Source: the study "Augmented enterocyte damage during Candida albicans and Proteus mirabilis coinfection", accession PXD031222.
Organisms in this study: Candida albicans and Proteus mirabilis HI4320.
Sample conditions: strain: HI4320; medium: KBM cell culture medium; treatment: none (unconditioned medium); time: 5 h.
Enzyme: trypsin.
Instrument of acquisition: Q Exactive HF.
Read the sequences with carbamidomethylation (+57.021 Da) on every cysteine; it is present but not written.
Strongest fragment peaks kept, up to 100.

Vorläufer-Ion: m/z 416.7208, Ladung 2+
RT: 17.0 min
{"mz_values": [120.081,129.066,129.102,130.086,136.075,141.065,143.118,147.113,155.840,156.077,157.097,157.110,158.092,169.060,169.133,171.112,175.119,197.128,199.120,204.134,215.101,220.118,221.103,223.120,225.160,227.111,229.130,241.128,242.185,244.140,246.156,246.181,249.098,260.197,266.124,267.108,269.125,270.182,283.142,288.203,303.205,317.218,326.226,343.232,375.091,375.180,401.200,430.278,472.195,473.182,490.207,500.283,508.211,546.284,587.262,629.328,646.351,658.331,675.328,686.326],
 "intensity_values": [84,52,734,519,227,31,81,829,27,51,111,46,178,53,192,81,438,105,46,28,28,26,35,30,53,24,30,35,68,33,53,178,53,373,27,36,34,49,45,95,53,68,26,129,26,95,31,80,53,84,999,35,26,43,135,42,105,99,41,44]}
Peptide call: RSMDPVK, confident
PTMs: none
Formula: C34H61N11O11S
Theoretical neutral mass: 831.4273 Da
Cleavages seen: 5 of 6
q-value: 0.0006
Taxon: Proteus mirabilis
Measured neutral mass: 831.427 Da
Residues the ladder does not order: R1-S2
Assignments: {"y1+ +K": 147.11, "y2+ +V": 246.18, "y3+ +P": 343.23, "b2+ +RS": 244.14, "b3+ +M": 375.18, "b4+ +D": 490.21, "b5+ +P": 587.26, "b6+ +V": 686.33, "y1-H2O+": 129.10, "y1-NH3+": 130.09, "b2-NH3+": 227.11, "b4-H2O+": 472.20, "b4-NH3+": 473.18, "a6+": 658.33, "internal PV-CO": 169.13, "internal PV": 197.13}